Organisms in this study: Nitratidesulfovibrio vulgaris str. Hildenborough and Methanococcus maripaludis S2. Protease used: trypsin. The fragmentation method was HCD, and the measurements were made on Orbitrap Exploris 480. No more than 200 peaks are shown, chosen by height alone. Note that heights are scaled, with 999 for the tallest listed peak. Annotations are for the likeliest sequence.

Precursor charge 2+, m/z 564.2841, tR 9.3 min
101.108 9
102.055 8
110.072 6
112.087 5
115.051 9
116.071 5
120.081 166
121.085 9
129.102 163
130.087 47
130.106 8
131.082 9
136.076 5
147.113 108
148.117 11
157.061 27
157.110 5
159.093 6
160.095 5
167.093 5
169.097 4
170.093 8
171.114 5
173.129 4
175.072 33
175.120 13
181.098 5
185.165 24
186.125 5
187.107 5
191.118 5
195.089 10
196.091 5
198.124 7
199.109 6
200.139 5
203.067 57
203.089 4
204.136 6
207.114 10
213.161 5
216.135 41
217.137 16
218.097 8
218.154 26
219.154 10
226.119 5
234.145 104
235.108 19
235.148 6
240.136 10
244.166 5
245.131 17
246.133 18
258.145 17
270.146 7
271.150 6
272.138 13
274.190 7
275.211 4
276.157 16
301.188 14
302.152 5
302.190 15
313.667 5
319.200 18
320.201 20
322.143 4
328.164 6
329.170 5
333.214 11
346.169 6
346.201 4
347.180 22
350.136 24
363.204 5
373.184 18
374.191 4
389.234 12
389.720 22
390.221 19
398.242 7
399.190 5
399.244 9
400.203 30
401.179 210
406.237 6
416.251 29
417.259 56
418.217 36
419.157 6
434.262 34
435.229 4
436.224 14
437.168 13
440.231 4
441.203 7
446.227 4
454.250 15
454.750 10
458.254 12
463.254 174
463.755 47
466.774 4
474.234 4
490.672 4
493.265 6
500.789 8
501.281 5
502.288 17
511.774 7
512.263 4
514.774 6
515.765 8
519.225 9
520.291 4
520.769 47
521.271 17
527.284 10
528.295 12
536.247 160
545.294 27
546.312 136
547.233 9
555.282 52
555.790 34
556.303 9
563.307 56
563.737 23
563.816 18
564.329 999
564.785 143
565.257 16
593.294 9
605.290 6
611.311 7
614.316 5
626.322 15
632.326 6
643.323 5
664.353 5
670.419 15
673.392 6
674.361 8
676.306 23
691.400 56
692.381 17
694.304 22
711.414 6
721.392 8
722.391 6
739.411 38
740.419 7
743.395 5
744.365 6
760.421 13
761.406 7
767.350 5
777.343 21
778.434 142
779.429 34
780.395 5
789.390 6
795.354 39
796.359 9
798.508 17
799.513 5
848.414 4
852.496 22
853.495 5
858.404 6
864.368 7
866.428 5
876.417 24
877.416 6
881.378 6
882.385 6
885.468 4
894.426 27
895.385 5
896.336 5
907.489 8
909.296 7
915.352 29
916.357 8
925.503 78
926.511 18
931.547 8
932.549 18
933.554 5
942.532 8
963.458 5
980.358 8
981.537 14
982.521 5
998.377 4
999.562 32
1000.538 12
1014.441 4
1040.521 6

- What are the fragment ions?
  147.113 is y1, 234.145 is y2, 333.214 is y3, 434.262 is y4, 691.400 is y6, 346.201 is y6^2, 778.434 is y7, 389.720 is y7^2, 925.503 is y8, 463.254 is y8^2, 1040.521 is y9, 520.769 is y9^2, 203.067 is b2, 350.136 is b3, 437.168 is b4, 694.304 is b6, 795.354 is b7, 894.426 is b8, 129.102 is y1-H2O, 130.087 is y1-NH3, 216.135 is y2-H2O, 416.251 is y4-H2O, 545.294 is y5-H2O, 673.392 is y6-H2O, 760.421 is y7-H2O, 761.406 is y7-NH3, 907.489 is y8-H2O, 454.250 is y8-H2O^2, 419.157 is b4-H2O, 777.343 is b7-H2O, 876.417 is b8-H2O, 175.072 is a2, 322.143 is a3, 866.428 is a8, 555.282 is prec-H2O^2, 169.097 is int. VS-H2O, 187.107 is int. VS, 207.114 is int. FS-CO, 235.108 is int. FS, 240.136 is int. KE-H2O, 258.145 is int. KE, 363.204 is int. FSK, 446.227 is int. SKET, 101.108 is imm K, 102.055 is imm E, 120.081 is imm F, 121.085 is imm F isotope, 130.106 is y1-H2O isotope, 148.117 is y1 isotope, 217.137 is y2-H2O isotope, 235.148 is y2 isotope, 390.221 is y7^2 isotope, 454.750 is y8-H2O^2 isotope, 463.755 is y8^2 isotope, 521.271 is y9^2 isotope, 796.359 is b7 isotope, 877.416 is b8-H2O isotope, 926.511 is y8 isotope

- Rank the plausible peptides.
  SDFSKETVSK
Estimated confidence: confident, 99%

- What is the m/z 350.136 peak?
  The ion at m/z 350.136 is b3, corresponding to the first 3 residues (SDF), charge 1+.

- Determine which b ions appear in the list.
  b2, b3, b4, b6, b7 and b8.

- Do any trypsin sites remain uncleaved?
  The peptide has 1, after K5.

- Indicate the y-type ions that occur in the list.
  y1, y2, y3, y4, y6, y7, y8 and y9.